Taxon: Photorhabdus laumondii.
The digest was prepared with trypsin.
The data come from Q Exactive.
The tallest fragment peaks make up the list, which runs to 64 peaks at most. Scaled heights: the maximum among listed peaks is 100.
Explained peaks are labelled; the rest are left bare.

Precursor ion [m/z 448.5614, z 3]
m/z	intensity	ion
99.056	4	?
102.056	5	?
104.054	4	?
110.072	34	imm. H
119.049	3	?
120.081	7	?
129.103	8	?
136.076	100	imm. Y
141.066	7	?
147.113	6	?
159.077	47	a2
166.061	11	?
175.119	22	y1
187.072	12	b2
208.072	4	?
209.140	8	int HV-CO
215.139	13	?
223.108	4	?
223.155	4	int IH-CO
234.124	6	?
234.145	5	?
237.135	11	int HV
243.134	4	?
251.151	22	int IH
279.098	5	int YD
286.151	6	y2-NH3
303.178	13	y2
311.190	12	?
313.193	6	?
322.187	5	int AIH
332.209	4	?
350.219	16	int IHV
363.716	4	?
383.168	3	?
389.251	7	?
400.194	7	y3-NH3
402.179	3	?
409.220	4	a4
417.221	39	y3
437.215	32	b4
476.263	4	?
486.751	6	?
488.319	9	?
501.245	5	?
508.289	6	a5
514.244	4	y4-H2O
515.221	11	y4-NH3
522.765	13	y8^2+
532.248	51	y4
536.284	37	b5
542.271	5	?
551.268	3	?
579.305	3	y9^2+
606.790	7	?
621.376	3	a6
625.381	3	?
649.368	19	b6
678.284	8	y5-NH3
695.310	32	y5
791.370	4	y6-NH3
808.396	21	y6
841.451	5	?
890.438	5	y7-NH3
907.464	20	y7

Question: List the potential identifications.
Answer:
* DAIHVLYDNQR, probability 99%

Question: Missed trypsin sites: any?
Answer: None present.